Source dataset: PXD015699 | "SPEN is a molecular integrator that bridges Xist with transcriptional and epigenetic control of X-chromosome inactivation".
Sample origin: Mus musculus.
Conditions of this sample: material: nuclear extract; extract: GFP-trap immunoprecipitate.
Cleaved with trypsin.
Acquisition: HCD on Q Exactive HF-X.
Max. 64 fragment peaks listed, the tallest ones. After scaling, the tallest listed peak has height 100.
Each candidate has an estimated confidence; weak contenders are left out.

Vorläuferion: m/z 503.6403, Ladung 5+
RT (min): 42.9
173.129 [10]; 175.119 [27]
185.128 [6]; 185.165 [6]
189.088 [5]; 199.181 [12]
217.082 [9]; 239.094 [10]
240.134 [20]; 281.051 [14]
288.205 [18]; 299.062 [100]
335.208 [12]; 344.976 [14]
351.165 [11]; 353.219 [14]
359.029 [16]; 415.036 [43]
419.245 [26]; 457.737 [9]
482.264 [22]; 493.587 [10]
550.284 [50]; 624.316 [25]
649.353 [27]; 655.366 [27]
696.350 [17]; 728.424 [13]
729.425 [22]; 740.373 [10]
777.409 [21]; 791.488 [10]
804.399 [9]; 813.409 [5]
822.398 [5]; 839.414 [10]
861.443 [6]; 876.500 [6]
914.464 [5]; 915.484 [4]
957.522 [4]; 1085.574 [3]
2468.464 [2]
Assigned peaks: 175.119 (y1), 240.134 (b2-H2O), 353.219 (b3-H2O), 419.245 (y3), 457.737 (y7++), 482.264 (b4-H2O), 493.587 (y12+++), 550.284 (y4), 649.353 (y5), 777.409 (y6), 804.399 (y13++), 914.464 (y7)
Suggested sequence: EKLEMEM(ox)EAARHEHQVMLMR [0.65] / EKLEM(ox)EMEAARHEHQVMLMR [0.25]
The doubt is over which residue is modified.